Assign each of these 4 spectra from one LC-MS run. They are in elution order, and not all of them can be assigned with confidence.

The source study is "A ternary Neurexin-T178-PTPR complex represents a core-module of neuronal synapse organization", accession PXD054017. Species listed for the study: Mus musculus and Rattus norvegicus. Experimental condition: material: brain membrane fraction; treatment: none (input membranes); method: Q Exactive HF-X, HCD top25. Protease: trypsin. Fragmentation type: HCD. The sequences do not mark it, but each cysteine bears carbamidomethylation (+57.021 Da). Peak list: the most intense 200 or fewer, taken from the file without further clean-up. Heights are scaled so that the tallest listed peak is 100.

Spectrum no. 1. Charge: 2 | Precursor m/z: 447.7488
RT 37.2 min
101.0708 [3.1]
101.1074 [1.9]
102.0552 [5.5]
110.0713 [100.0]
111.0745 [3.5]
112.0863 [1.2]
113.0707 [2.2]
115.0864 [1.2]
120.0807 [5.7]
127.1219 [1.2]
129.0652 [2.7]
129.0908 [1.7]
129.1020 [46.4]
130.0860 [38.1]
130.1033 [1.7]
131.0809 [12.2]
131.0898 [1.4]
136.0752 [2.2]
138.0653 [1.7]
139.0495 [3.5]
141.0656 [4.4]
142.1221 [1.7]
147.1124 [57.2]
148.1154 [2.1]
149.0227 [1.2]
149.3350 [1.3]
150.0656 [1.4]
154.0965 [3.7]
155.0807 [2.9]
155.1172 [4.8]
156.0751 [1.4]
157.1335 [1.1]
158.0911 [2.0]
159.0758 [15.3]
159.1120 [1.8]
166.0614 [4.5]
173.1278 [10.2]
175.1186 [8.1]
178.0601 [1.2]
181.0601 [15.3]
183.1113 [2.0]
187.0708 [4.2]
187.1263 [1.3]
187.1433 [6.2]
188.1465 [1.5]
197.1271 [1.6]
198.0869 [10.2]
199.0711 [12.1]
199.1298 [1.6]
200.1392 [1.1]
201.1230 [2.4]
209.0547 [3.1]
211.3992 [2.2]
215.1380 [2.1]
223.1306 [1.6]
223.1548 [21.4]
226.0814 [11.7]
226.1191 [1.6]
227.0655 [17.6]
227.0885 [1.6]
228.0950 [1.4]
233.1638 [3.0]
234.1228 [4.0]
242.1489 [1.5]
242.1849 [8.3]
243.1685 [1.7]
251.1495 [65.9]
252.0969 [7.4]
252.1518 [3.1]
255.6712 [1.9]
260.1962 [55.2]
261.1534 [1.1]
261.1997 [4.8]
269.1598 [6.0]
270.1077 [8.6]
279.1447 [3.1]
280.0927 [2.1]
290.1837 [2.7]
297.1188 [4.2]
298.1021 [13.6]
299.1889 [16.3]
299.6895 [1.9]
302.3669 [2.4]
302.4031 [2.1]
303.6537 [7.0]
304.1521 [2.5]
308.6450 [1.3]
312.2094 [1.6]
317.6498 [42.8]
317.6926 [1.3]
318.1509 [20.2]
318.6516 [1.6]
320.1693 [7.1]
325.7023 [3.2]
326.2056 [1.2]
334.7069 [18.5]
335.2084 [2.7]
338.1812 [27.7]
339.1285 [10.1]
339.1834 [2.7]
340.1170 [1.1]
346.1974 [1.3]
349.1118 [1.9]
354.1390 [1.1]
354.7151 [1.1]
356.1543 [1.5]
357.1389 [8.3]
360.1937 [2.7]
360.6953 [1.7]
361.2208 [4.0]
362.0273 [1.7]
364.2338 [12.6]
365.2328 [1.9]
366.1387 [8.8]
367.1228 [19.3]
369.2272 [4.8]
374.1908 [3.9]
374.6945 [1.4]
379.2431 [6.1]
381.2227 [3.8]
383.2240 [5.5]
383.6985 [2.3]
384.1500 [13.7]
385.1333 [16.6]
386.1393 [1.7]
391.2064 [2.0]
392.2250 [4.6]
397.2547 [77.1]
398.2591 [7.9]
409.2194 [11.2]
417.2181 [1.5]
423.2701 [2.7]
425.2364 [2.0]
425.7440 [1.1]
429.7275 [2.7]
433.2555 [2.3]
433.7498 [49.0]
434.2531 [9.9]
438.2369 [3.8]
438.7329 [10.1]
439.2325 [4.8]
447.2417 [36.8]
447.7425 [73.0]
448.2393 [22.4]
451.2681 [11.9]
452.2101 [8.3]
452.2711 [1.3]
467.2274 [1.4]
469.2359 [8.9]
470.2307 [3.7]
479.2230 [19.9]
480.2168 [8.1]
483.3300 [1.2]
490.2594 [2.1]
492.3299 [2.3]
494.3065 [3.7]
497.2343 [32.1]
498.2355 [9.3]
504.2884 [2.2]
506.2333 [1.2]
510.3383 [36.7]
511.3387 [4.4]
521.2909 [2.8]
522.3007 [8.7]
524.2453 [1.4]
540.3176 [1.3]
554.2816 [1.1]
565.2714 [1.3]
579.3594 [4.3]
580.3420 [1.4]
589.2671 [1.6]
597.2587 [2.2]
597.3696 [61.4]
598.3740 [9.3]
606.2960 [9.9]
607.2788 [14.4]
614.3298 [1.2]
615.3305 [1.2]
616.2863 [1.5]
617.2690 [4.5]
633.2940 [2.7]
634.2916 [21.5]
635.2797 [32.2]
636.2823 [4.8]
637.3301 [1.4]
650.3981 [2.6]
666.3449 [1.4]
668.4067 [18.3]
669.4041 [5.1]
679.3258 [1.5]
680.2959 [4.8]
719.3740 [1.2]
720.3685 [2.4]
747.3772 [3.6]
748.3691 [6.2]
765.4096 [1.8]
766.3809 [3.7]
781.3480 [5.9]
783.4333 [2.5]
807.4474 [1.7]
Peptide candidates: unidentified

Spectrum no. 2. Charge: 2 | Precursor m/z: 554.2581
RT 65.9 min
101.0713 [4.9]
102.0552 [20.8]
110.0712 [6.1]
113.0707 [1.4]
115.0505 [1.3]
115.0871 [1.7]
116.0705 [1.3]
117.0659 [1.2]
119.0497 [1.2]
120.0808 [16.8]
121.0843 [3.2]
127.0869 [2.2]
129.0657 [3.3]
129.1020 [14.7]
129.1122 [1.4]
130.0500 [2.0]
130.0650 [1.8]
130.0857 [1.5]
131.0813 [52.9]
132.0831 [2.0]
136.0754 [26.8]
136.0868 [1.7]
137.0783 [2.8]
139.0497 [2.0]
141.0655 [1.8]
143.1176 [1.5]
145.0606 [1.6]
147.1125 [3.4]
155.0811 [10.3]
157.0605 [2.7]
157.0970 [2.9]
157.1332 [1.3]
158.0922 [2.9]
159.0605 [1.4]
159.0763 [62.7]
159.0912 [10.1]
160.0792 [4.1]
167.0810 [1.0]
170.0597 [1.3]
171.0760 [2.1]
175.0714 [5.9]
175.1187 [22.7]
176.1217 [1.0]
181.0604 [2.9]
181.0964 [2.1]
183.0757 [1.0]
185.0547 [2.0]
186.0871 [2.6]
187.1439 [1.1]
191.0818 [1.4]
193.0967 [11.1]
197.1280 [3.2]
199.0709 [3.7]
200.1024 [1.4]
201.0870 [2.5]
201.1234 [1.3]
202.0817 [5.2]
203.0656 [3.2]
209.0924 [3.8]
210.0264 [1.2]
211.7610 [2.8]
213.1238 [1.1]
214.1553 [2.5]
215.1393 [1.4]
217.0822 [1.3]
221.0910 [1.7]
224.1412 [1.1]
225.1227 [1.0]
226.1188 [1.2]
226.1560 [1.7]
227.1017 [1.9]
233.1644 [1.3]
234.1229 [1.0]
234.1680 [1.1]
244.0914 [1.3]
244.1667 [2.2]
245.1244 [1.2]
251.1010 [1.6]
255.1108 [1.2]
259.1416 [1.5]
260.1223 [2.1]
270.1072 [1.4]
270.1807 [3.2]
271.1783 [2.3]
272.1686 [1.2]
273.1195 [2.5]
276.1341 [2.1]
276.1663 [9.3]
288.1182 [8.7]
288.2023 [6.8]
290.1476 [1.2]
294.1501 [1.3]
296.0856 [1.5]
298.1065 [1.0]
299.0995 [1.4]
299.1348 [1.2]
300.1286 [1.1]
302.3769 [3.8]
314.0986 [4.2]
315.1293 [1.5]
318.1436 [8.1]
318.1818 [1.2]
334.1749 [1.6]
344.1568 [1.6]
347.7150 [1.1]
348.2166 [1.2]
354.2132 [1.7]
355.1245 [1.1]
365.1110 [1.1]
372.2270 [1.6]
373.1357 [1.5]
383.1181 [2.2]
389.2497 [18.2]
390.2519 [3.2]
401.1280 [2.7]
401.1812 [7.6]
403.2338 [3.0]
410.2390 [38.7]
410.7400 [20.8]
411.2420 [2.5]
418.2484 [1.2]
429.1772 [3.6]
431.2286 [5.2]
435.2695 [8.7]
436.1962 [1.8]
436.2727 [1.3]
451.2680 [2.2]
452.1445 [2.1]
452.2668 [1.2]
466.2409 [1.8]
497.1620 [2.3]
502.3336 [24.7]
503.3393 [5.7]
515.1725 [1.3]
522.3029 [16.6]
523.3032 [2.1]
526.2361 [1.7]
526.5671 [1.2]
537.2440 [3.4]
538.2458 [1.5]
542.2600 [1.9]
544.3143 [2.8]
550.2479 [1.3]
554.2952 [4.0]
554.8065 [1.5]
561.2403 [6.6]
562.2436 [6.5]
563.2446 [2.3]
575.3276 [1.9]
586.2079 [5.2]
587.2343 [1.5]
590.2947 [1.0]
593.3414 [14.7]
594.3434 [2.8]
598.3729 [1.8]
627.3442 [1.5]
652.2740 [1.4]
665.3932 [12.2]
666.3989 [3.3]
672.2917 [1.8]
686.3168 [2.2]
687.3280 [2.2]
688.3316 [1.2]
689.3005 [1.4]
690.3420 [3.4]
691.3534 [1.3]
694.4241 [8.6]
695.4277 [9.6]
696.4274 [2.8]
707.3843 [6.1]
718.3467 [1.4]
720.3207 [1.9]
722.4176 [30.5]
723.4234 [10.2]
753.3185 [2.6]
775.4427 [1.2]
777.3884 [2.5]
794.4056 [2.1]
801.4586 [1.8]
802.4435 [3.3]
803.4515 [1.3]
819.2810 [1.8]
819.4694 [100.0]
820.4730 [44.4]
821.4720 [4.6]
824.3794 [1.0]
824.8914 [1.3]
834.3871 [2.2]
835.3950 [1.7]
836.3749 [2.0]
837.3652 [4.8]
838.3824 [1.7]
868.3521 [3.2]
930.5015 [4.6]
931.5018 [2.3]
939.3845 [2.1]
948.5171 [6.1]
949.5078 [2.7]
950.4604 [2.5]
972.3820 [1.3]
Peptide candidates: {"(-17.03)-QSDSNASFLR": "98%"}
Theoretical neutral mass: 1106.4993 Da
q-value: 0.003
Identified fragments:
Q immonium	101.0713
F immonium	120.0808
F immonium 13C	121.0843
R immonium	129.1122
y1-NH3	158.0922
a2	171.0760
y1	175.1187
y1 13C	176.1217
b2-H2O	181.0604
b2	199.0709
y2-NH3	271.1783
y2	288.2023
b3-H2O	296.0856
b3	314.0986
a4	373.1357
b4-H2O	383.1181
b4	401.1280
y3-NH3	418.2484
y3	435.2695
y3 13C	436.2727
b5-H2O	497.1620
b5	515.1725
y4	522.3029
y4 13C	523.3032
y5-H2O	575.3276
b6	586.2079
y5	593.3414
y5 13C	594.3434
y6	707.3843
y7-NH3	777.3884
y7	794.4056
Probable co-eluting peptide: SAEPGYLLTR, charge 2, m/z 553.80; its peaks: b2 159.0763, y2 276.1663, b3 288.1182, y3 389.2497, y4 502.3336, y5 665.3932, b7 718.3467, y6 722.4176, y7 819.4694, y8 948.5171

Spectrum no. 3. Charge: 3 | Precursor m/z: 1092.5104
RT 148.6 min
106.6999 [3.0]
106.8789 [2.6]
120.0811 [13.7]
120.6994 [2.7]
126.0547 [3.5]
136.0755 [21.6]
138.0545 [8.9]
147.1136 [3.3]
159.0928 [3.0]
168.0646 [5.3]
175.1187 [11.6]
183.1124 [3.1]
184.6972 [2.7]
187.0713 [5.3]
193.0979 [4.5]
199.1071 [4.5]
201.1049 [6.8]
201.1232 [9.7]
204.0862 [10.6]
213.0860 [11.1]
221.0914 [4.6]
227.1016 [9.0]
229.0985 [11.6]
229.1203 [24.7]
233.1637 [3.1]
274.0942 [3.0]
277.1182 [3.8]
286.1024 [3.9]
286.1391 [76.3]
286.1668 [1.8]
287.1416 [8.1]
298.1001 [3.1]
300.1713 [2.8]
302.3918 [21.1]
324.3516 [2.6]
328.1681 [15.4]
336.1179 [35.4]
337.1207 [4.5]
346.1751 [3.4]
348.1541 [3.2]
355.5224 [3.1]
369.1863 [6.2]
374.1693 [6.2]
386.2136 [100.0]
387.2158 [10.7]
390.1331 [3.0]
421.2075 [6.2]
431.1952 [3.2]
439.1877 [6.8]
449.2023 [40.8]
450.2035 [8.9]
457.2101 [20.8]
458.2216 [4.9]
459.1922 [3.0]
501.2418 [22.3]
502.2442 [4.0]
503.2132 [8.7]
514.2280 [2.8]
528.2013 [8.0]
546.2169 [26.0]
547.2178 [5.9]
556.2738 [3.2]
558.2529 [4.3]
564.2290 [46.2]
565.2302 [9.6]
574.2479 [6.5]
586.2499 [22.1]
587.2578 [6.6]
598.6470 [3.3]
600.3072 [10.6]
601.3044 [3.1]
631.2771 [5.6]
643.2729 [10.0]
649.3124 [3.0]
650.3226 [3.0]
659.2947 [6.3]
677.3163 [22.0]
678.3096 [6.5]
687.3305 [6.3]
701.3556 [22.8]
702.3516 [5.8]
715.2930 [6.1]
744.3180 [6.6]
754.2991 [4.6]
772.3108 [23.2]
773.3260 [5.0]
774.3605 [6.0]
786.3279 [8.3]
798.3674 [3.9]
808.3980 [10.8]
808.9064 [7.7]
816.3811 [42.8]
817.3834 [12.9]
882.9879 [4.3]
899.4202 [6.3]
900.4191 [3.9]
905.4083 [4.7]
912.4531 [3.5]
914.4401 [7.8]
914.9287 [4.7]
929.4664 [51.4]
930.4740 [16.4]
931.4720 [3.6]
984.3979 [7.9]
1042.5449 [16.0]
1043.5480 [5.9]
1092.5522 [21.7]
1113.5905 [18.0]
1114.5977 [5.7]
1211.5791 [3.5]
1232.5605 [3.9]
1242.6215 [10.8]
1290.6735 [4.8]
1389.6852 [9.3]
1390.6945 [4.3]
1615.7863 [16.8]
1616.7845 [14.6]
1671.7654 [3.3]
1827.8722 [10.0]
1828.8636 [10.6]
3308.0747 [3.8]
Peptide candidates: {"CRCPLEHHEVRM(+15.99)TSAEAIAVAGSAQEHGR": "70%", "SLSAREGDSATFECTVSESETTGRWELGGR": "5%", "none of these": "25%"}
More than one sequence is compatible with the scan.
Identified fragments, assuming the first:
y1	175.1187
y3	369.1863
y8++	421.2075
a3	449.2023
a3 13C	450.2035
b4	574.2479
b5	687.3305
b6-H2O	798.3674
b6	816.3811
b6 13C	817.3834
b14++	905.4083
y9	912.4531
precursor+++	1092.5522
b25++	1389.6852

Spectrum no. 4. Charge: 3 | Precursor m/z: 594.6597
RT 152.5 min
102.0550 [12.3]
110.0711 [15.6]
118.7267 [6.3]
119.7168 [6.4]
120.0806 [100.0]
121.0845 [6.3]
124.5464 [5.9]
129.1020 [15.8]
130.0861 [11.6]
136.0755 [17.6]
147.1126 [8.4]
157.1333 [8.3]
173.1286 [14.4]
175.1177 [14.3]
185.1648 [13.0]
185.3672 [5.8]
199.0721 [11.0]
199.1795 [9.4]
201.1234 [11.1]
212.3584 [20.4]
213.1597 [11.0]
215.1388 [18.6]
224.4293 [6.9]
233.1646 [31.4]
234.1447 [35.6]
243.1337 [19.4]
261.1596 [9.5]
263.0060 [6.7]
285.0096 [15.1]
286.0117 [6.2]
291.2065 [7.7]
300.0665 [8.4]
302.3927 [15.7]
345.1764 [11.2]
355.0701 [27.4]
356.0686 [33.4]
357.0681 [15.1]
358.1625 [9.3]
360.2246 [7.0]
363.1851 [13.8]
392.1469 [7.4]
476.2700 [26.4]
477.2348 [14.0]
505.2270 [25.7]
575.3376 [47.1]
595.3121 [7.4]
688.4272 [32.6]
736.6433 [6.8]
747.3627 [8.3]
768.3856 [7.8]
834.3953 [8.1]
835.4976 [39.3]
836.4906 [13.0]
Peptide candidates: {"IEDFIESLFIVLESK": "99%"}
Theoretical neutral mass: 1780.9499 Da
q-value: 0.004
Identified fragments:
E immonium	102.0550
F immonium	120.0806
F immonium 13C	121.0845
y1-H2O	129.1020
y1-NH3	130.0861
y1	147.1126
internal-SL-CO	173.1286
internal-IV-CO	185.1648
internal-SL	201.1234
internal-IV	213.1597
a2	215.1388
internal-FI-CO	233.1646
y2	234.1447
b2	243.1337
internal-FI	261.1596
y3-H2O	345.1764
b3	358.1625
internal-FIV	360.2246
y3	363.1851
internal-EDF	392.1469
y4	476.2700
a4	477.2348
b4	505.2270
y5	575.3376
y6	688.4272
b6	747.3627
b7	834.3953
y7	835.4976
y7 13C	836.4906